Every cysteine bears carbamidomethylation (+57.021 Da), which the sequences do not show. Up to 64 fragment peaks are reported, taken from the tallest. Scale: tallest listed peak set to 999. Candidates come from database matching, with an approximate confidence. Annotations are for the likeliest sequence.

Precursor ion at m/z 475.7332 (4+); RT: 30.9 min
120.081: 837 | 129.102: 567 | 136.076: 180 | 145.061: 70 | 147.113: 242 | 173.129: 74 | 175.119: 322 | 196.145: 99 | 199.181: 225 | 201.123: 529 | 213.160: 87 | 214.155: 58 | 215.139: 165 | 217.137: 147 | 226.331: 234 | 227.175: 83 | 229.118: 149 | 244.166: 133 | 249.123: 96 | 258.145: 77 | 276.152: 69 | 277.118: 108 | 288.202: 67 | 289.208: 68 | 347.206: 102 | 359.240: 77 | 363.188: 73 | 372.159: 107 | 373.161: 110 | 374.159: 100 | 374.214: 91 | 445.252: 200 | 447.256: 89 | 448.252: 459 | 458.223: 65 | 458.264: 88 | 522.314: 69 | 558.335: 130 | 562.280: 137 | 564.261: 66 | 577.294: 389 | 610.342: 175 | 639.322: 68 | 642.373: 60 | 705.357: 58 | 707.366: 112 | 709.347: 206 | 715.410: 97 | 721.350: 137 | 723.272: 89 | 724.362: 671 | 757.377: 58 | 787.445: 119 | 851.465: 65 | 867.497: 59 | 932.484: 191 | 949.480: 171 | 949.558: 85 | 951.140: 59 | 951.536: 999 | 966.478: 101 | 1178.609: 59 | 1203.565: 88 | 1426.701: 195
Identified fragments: 136.076 [imm Y]; 145.061 [b2+]; 175.119 [y1+]; 288.202 [y2+]; 359.240 [y3+]; 610.342 [y6+]; 757.377 [y7+]
Candidate: SGVYKHEAGDVM(ox)GGHAIR (confidence 90%)
Modifications: oxidation on M12; Chemical formula: C80H126N26O26S; Monoisotopic mass: 1898.9057 Da; Mass error: -1.1 ppm; Bonds covered: 6 of 17; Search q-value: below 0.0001; Protein match: Cathepsin B (Ctsb, P00787); Residues: 264-281; Protein's organism: Rattus norvegicus; Precursor neutral mass: 1898.904 Da; Residues whose order the peaks leave open: S1-G2, V3-V11, G13-H15

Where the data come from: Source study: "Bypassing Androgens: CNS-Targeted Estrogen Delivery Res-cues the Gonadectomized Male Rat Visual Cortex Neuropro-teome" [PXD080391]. The biological source of the sample is Rattus norvegicus. The study asks how androgen deprivation by orchiectomy changes the visual cortex proteome of male Brown Norway rats. It also tests whether brain-targeted estradiol delivery from DHED prodrug eye drops reverses these changes. The discovery comparison is intact (naive) versus orchiectomized rats, n=5 each; a second set compares orchiectomized rats given DHED or vehicle eye drops for 21 days. Experimental condition: strain: Brown Norway; material: visual cortex; treatment: orchiectomy. Enzymatic digestion was performed using trypsin. The data come from Orbitrap Exploris 480.